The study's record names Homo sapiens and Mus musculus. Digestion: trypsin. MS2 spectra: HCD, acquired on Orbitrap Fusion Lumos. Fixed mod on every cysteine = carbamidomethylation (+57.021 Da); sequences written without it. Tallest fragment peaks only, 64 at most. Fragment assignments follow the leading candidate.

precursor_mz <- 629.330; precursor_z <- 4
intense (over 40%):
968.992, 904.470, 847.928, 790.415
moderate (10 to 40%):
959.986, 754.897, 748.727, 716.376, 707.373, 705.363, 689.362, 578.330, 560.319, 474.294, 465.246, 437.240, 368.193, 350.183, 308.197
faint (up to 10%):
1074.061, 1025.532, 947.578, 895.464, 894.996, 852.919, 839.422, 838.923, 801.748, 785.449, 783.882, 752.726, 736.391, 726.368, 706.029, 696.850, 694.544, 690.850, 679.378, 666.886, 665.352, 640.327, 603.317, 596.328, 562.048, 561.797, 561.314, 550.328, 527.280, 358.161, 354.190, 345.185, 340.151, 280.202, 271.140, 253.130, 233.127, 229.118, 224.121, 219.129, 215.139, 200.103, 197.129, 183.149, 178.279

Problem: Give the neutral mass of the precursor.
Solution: It comes to 2513.291 Da, via (m/z − 1.00728) × 4.

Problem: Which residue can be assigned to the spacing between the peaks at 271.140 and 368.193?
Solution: Here the gap is 97.053, a match for proline (P) with its residue mass of 97.053.

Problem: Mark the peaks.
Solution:
197.129,y3++
947.578,y7
474.294,y7++
596.328,y9++
705.363,y10++
754.897,y11++
790.415,y12++
527.280,y12+++
847.928,y13++
904.470,y14++
603.317,y14+++
968.992,y15++
1025.532,y16++
1074.061,y17++
716.376,y17+++
748.727,y18+++
561.797,y18++++
200.103,b2
271.140,b3
368.193,b4
465.246,b5
578.330,b6
707.373,b7
696.850,y10-NH3++
838.923,y13-H2O++
839.422,y13-NH3++
895.464,y14-H2O++
959.986,y15-H2O++
253.130,b3-H2O
350.183,b4-H2O
560.319,b6-H2O
689.362,b7-H2O
679.378,a7
229.118,internal LD
308.197,internal PPI
340.151,internal ELD-H2O
358.161,internal ELD
437.240,internal PPIE
550.328,internal PPIEL
665.352,internal PPIELD
562.048,y18++++ iso1

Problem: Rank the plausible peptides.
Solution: {"QAAPPIELDAVW[Dioxidation]EDIRERFVK": "good, 90%"}